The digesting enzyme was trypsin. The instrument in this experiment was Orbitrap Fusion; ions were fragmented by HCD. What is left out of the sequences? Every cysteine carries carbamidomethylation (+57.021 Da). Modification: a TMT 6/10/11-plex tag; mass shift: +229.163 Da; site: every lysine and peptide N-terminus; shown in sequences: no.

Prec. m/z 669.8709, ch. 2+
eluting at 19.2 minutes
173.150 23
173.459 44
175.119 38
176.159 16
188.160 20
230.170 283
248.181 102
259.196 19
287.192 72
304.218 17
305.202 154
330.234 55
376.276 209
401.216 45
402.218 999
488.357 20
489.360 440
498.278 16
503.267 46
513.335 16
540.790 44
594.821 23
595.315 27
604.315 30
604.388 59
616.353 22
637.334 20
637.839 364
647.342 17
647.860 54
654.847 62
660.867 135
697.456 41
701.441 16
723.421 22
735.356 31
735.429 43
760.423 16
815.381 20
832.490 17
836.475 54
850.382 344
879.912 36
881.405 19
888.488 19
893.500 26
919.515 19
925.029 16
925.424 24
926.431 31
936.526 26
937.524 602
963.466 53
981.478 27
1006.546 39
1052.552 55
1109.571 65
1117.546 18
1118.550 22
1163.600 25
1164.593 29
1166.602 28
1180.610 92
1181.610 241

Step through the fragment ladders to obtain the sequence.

The precursor's neutral mass is 1337.727 Da, given m/z 669.8709 and charge 2+.

y series | from C-terminus | start H2O + H+ (19.018):
y1 376.276: +357.258 = K(+229.16)
y2 489.360: +113.084 = L/I
y3 604.388: +115.028 = D
y4 735.429: +131.041 = M
y5 836.475: +101.046 = T
y6 937.524: +101.049 = T
y7 1052.552: +115.028 = a gap consistent with D
Delta mass, final y ion to intact peptide (MH+): 286.18 = G with the terminal +229.16

b series, reading in from the N-terminus, initial value a proton (1.007):
b1 287.192: +286.185 = G with the terminal +229.16
b2 402.218: +115.026 = a gap consistent with D
b3 503.267: +101.049 = T
b4 604.315: +101.048 = T
b5 735.356: +131.041 = M
b6 850.382: +115.026 = D
b7 963.466: +113.084 = L/I
Mass difference, last b ion to MH+ minus H2O: 357.26 = K(+229.16)

Together the steps give G(115.026 Da)TTMDLK, with each open stretch written as its mass. Each L may be isoleucine.

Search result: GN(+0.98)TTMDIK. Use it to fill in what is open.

115.026 Da is N(+0.98), whose residues add up to 115.027.
The peptide's calculated mass is 1337.727 Da.

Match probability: 99%
Identified fragments: intact tag at 230.17, a1 at 259.20, b1 at 287.19, y1 at 376.28, b2 at 402.22, y2 at 489.36, b3 at 503.27, b4 at 604.32, y3 at 604.39, precursor-H2O^2 at 660.87, b5 at 735.36, y4 at 735.43, y5 at 836.48, b6 at 850.38, y6-H2O at 919.52, y6 at 937.52, b7 at 963.47, y7 at 1052.55